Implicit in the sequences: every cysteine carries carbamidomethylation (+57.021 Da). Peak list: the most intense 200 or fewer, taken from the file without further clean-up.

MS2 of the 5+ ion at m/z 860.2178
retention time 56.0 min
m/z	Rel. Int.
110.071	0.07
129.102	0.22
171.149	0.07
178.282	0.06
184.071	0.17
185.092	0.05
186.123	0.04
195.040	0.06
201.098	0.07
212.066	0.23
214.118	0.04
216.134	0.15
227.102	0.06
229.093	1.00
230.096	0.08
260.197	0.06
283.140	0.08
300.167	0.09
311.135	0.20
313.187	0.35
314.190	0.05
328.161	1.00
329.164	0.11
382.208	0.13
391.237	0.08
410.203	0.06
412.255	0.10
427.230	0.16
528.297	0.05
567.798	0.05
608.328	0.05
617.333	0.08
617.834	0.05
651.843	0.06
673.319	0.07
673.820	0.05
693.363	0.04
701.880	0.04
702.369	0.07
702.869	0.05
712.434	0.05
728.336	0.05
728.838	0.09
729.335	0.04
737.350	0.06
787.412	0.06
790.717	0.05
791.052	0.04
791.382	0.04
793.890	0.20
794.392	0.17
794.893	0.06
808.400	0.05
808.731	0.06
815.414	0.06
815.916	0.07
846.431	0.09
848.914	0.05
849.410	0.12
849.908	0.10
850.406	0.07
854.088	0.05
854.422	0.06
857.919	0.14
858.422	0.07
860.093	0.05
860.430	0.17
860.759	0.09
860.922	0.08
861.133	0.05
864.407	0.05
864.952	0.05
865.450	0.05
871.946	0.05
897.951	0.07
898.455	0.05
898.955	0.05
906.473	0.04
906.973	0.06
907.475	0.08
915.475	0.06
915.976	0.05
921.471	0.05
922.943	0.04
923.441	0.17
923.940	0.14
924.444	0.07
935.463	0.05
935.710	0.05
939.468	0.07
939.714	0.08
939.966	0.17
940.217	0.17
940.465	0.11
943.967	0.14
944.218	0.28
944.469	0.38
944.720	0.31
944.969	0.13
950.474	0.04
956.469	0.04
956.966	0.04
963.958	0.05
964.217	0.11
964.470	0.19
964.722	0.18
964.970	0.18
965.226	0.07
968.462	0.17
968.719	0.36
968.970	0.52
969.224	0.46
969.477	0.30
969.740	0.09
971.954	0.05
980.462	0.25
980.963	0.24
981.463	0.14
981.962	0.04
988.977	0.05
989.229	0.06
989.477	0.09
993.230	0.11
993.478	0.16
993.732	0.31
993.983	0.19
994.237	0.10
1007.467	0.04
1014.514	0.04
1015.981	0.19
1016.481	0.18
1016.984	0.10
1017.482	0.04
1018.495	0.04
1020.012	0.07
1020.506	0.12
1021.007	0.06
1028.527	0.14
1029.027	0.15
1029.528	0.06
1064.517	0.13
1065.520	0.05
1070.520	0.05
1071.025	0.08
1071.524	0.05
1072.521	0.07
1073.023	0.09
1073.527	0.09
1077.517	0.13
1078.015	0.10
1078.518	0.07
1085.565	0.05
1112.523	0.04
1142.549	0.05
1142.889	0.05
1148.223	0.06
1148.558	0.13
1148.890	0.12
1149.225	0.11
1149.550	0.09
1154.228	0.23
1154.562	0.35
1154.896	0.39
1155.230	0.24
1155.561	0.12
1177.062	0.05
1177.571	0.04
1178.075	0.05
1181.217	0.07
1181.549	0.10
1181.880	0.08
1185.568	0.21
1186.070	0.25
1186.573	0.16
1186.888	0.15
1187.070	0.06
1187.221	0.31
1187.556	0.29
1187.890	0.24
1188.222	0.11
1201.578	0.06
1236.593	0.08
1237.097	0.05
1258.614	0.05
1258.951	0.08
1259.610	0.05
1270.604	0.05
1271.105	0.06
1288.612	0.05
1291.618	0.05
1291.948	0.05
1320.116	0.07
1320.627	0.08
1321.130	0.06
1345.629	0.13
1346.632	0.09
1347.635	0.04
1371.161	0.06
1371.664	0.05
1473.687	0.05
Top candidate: NNVVPSKPGAS(ph)AISHTVSTPELANMQLQGSHNYSTAHMLK
ID confidence: 40%
Other contenders: NNVVPSKPGASAISHTVST(ph)PELANMQLQGSHNYSTAHMLK, probability 15%; NNVVPSKPGASAISHTVS(ph)TPELANMQLQGSHNYSTAHMLK, probability 15%; NNVVPS(ph)KPGASAISHTVSTPELANMQLQGSHNYSTAHMLK, probability 10%
Positional isomers that this scan does not fully resolve.
Annotated peaks, assuming the first:
- 229.093: b2
- 328.161: b3
- 313.187: internal NVV
- 1187.221: y33^3+ isotope
- 1187.556: y33^3+ 2nd isotope
- 1186.070: y21^2+ isotope
- 980.462: y17^2+
- 980.963: y17^2+ isotope
- 1187.890: y33^3+ 3rd isotope
- 212.066: b2-NH3
- 129.102: y1-H2O
- 1185.568: y21^2+
- 311.135: b3-NH3
- 793.890: y14^2+
- 1015.981: y18^2+
- 964.470: b19^2+
- 1016.481: y18^2+ isotope
- 964.970: b19^2+ isotope
- 794.392: y14^2+ isotope
- 923.441: y16^2+
- 427.230: b4
- 1186.573: y21^2+ 2nd isotope
- 216.134: internal SK
- 1186.888: y33^3+
- 1029.027: b21-H3PO4^2+ isotope
- 981.463: y17^2+ 2nd isotope
- 857.919: y15^2+
- 1028.527: b21-H3PO4^2+
- 923.940: y16^2+ isotope
- 1077.517: b21^2+
- 1345.629: y12
- 1064.517: y9
- 849.410: y15-NH3^2+
- 329.164: b3 isotope
- 849.908: y15-NH3^2+ isotope
- 1016.984: y18^2+ 2nd isotope
- 412.255: internal VPSK
- 1078.015: b21^2+ isotope
- 300.167: y5^2+
- 1073.023: y19^2+ isotope
- 728.838: y13-NH3^2+
- 1346.632: y12 isotope
- 1073.527: y19^2+ 2nd isotope
- 391.237: y3
- 230.096: b2 isotope
- 673.319: y12^2+
- 850.406: y15-NH3^2+ 2nd isotope
- 1072.521: y19^2+
- 201.098: a2
- 924.444: y16^2+ 2nd isotope
- 858.422: y15^2+ isotope
- 1078.518: b21^2+ 2nd isotope
- 110.071: imm. H
- 1187.070: y21^2+ 3rd isotope
- 1201.578: y10
- 737.350: y13^2+
- 260.197: y2
- 410.203: b4-NH3
- 1029.528: b21-H3PO4^2+ 2nd isotope
- 794.893: y14^2+ 2nd isotope
- 1371.161: y25-NH3^2+
- 915.475: b19-H3PO4^2+
- 787.412: y7
- 227.102: internal PE
- 185.092: internal PS
- 1178.075: y21-NH3^2+ 2nd isotope
- 1270.604: y11-H2O
- 1473.687: y13
- 971.954: y17-NH3^2+
- 728.336: y13-H2O^2+
- 1371.664: y25-NH3^2+ isotope
- 1065.520: y9 isotope
- 865.450: b18-H3PO4^2+ isotope
- 915.976: b19-H3PO4^2+ isotope
- 314.190: internal NVV isotope
- 1288.612: y11
- 1177.062: y21-NH3^2+
- 848.914: y15-H2O^2+
- 528.297: y4
- 864.952: b18-H3PO4^2+
- 790.717: y21^3+
- 673.820: y12^2+ isotope
- 791.382: y21^3+ 2nd isotope
- 950.474: y8
- 1177.571: y21-NH3^2+ isotope
- 981.962: y17^2+ 3rd isotope
- 186.123: internal NV-CO
- 729.335: y13-NH3^2+ isotope
- 1017.482: y18^2+ 3rd isotope
- 1007.467: y18-NH3^2+
- 214.118: internal NV
- 791.052: y21^3+ isotope
- 1347.635: y12 2nd isotope

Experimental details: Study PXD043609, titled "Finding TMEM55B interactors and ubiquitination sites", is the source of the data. The sample material stems from Homo sapiens. Sample details: strain: U2OS; material: cells; genotype: overexpression of TMEM55B-GFP; extract: GFP immunoprecipitation, gel bands. Enzymatic digestion was performed using trypsin. Instrument used: Orbitrap Fusion Lumos. Fragmentation used: HCD.